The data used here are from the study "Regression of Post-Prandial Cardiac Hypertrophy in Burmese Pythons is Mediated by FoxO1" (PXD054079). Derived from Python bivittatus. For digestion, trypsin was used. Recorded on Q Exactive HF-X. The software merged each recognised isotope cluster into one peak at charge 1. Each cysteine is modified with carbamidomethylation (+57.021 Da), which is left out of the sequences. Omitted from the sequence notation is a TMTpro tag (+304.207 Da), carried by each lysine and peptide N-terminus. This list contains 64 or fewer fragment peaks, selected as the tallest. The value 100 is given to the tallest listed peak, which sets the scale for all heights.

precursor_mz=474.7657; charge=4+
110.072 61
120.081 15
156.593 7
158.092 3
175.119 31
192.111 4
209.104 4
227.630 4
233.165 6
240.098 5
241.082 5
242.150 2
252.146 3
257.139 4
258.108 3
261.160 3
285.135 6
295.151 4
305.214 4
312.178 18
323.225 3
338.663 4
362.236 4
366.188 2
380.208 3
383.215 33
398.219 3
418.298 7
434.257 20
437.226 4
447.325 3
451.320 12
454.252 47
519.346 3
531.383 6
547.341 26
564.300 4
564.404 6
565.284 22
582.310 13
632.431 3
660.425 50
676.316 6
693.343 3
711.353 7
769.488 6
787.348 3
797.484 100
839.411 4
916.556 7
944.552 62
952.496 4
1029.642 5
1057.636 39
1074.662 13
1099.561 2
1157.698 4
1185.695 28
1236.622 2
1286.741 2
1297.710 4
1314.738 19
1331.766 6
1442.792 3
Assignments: H immonium = 110.072 | F immonium = 120.081 | y(2)++ = 156.593 | y(1)-NH3 = 158.092 | y(1) = 175.119 | y(3)++ = 192.111 | int. AH = 209.104 | y(4)++ = 227.630 | int. FL-CO = 233.165 | int. QE-H2O = 240.098 | int. LQ = 242.150 | int. HF-CO = 257.139 | int. QE = 258.108 | int. FL = 261.160 | int. HF = 285.135 | y(2)-NH3 = 295.151 | intact tag = 305.214 | y(2) = 312.178 | y(3)-NH3 = 366.188 | y(3) = 383.215 | int. IHF = 398.219 | b(1) = 434.257 | y(4)-NH3 = 437.226 | y(4) = 454.252 | a(2) = 519.346 | b(2) = 547.341 | y(5)-NH3 = 565.284 | y(5) = 582.310 | a(3) = 632.431 | b(3) = 660.425 | y(6)-H2O = 693.343 | y(6) = 711.353 | a(4) = 769.488 | b(4) = 797.484 | y(7) = 839.411 | a(5) = 916.556 | b(5) = 944.552 | y(8) = 952.496 | a(6) = 1029.642 | b(6) = 1057.636 | y(9) = 1099.561 | a(7) = 1157.698 | b(7) = 1185.695 | y(10) = 1236.622 | a(8) = 1286.741 | b(8)-NH3 = 1297.710 | b(8) = 1314.738 | b(9) = 1442.792
Candidate peptides:
- EIIHFLQEQAAHR (prob. 99%)
Mods: only the fixed ones
Precursor mass error: -0.1 ppm
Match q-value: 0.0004
From protein: peptidylprolyl isomerase (FKBP3, A0A9F2WH50)
Protein positions: 22-34
Observed mass: 1895.034 Da